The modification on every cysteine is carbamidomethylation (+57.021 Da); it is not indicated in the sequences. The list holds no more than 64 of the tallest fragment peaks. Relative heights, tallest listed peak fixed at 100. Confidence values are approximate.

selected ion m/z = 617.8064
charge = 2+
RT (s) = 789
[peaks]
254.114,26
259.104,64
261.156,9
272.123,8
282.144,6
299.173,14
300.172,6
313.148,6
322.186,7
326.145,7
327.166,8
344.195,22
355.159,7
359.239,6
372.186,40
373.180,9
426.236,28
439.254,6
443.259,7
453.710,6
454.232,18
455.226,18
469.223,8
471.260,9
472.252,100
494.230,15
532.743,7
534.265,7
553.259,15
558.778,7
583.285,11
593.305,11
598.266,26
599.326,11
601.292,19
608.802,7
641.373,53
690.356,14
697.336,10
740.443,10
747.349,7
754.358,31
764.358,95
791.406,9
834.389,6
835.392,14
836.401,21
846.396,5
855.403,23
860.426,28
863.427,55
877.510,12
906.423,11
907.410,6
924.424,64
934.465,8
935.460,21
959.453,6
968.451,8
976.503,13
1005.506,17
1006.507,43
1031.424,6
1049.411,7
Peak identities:
261.156: y2
472.252: y4
601.292: y5
764.358: y6
863.427: y7
976.503: y8
259.104: b3
372.186: b4
471.260: b5
860.426: b8
455.226: y4-NH3
583.285: y5-H2O
846.396: y7-NH3
355.159: b4-NH3
454.232: b5-NH3
344.195: a4
443.259: a5
608.802: parent-H2O++
326.145: internal-PNN
Top hit: SGNLVYEPNNK
Estimated probability: 0.99
Modifications: none | Molecular formula: C53H83N15O19 | Precursor mass error: -0.6 ppm | Bond coverage: 7 of 10 | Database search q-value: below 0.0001 | Observed mass: 1233.598 Da | Residues the ladder does not order: S1-N3, N10-K11

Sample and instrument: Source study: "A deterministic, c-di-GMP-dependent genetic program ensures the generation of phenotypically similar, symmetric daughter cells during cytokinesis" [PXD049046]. The sample is from Myxococcus xanthus. The sample: material: cells; treatment: biotin 100 µM and cephalexin 35 µg/ml; time: 4 h; medium: 1% CTT liquid medium; extract: streptavidin enrichment of biotinylated proteins, on-bead tryptic digest. Protease: trypsin. Fragmentation: HCD; instrument: Orbitrap Exploris 480.